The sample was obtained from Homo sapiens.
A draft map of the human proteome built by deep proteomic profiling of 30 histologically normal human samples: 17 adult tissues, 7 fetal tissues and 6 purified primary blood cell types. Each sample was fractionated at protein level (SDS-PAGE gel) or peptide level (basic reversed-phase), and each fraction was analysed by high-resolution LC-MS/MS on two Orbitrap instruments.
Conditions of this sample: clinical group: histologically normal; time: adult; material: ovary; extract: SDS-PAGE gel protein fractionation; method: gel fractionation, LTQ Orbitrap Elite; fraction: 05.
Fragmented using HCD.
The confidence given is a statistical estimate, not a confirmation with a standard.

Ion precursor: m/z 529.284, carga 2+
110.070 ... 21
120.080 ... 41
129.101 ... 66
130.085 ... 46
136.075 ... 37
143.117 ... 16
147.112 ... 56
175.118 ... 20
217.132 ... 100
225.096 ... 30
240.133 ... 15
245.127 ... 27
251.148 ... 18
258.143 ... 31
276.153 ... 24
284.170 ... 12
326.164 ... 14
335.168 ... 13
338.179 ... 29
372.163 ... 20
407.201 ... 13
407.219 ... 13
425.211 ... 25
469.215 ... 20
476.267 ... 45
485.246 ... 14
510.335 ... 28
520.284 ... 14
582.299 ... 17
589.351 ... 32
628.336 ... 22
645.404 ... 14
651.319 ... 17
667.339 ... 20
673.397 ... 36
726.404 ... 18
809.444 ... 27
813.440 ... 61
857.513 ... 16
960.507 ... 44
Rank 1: PFSHLSLEK (prob. 99%)
Modified residues: none
Calculated monoisotopic mass: 1056.5604 Da
Explained intensity: 74%
Organism: Homo sapiens
Neutral mass: 1056.553 Da
Peak assignments: a2+ (217.132), y1-H2O+ (129.101), y7+ (813.440), y1+ (147.112), y1-NH3+ (130.085), y4+ (476.267), y8+ (960.507), F immonium (120.080), y5+ (589.351), y2-H2O+ (258.143), SH internal (225.096), SHL internal (338.179), b2+ (245.127), SHLS internal (425.211), y2+ (276.153), H immonium (110.070), b4+ (469.215), FSH internal (372.163), y6+ (726.404), HL internal (251.148), b6-H2O+ (651.319), b5+ (582.299), FSHL internal (485.246), b6-H2O++ (326.164), y7++ (407.219), b6++ (335.168)